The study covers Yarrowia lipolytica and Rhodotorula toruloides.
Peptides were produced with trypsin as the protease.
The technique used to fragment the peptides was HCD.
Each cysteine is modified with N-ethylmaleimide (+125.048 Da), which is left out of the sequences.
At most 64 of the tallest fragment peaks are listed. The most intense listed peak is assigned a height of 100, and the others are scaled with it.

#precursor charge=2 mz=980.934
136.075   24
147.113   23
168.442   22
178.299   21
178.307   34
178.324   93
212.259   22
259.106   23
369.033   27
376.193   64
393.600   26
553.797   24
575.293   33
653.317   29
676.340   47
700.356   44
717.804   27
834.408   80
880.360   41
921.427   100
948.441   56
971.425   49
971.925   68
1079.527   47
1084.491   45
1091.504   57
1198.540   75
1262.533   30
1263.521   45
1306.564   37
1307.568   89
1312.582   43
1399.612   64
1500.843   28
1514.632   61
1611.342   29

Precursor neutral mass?
1959.853 Da, obtained as 2 × (m/z − 1.00728).

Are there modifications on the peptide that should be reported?
No, nothing to report.

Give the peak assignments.
376.193 = y4, 575.293 = y6, 676.340 = y7, 834.408 = y9, 921.427 = y10, 1084.491 = y11, 1198.540 = y13, 1312.582 = y14, 1399.612 = y15, 1514.632 = y16, 259.106 = b2-H2O, 971.925 = precursor-H2O^2+, 136.075 = imm Y

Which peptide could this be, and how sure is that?
EFGLDSNGGYSGTTAQSGGR
Confidence: 99%

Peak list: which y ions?
y4, y6, y7, y9, y10, y11, y13, y14, y15 and y16.